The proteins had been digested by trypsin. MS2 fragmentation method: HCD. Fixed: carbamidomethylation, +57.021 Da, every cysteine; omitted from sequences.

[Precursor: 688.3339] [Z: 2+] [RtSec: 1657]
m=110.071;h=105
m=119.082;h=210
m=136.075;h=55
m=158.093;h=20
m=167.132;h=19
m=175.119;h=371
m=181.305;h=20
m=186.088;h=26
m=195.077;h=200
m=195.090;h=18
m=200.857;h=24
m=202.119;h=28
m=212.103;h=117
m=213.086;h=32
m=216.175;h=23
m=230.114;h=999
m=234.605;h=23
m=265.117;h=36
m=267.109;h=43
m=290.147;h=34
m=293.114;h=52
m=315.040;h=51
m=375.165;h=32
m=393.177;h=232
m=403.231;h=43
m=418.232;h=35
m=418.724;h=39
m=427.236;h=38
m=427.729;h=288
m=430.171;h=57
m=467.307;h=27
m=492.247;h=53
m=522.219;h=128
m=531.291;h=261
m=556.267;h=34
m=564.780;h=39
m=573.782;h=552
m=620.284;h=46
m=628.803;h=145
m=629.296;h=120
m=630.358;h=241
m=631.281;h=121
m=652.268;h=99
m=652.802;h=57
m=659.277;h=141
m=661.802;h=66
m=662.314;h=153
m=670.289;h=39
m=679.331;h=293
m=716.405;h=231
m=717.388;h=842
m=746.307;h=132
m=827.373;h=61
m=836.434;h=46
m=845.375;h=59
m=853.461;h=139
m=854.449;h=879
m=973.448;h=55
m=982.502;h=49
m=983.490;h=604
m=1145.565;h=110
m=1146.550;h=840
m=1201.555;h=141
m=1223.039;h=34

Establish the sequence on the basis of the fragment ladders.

The 2+ precursor at m/z 688.3339 corresponds to a neutral mass of 1374.653 Da.

For the y series, read from the C-terminus and start from water plus a proton (19.018):
y1 175.119: +156.101 = R
y2 290.147: +115.028 = a mass that would fit D
y3 403.231: +113.084 = L/I
y4 531.291: +128.060 = Q
y5 630.358: +99.067 = V
y6 717.388: +87.030 = S
y7 854.449: +137.061 = H
y8 983.490: +129.041 = E
y9 1146.550: +163.060 = Y
Gap from the last y ion to MH+: 229.11 = maybe Q + T; order not shown

From the N-terminus, the b series, with one proton (1.007) as its origin:
b2 230.114: +229.107 = maybe Q + T; order not shown
b3 393.177: +163.063 = Y
b4 522.219: +129.042 = E
b5 659.277: +137.058 = H
b6 746.307: +87.030 = S
b7 845.375: +99.068 = V
b8 973.448: +128.073 = Q
b10 1201.555: +228.107 = maybe D + L/I, or E + V, or M + P; order not shown
From the last b ion to the whole peptide (MH+, less water): 156.09 = R

Combined: [229.107 Da]YEHSVQL[115.028 Da]R. These steps give only the mass of each gap. L = Leu or Ile.

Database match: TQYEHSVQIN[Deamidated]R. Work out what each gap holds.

- TQ: calculated 229.106, observed 229.107
- N[Deamidated]: calculated 115.027, observed 115.028
The peptide's calculated mass is 1374.653 Da.

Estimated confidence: confident
Identified fragments: 175.119 y(1)+ +R, 290.147 y(2)+ +N[Deamidated], 403.231 y(3)+ +I, 531.291 y(4)+ +Q, 630.358 y(5)+ +V, 717.388 y(6)+ +S, 854.449 y(7)+ +H, 427.729 y(7)++, 983.490 y(8)+ +E, 492.247 y(8)++, 1146.550 y(9)+ +Y, 573.782 y(9)++, 230.114 b(2)+ +TQ, 393.177 b(3)+ +Y, 522.219 b(4)+ +E, 659.277 b(5)+ +H, 746.307 b(6)+ +S, 845.375 b(7)+ +V, 973.448 b(8)+ +Q, 1201.555 b(10)+ +IN[Deamidated], 158.093 y(1)-NH3+, 836.434 y(7)-H2O+, 418.724 y(7)-H2O++, 564.780 y(9)-H2O++, 628.803 y(10)-H2O++, 629.296 y(10)-NH3++, 212.103 b(2)-H2O+, 213.086 b(2)-NH3+, 375.165 b(3)-H2O+, 827.373 b(7)-H2O+, 202.119 a(2)+, 631.281 a(5)+, 679.331 prec-H2O++, 265.117 internal-YE-CO, 267.109 internal-EH, 293.114 internal-YE, 430.171 internal-YEH, 110.071 imm. H, 136.075 imm. Y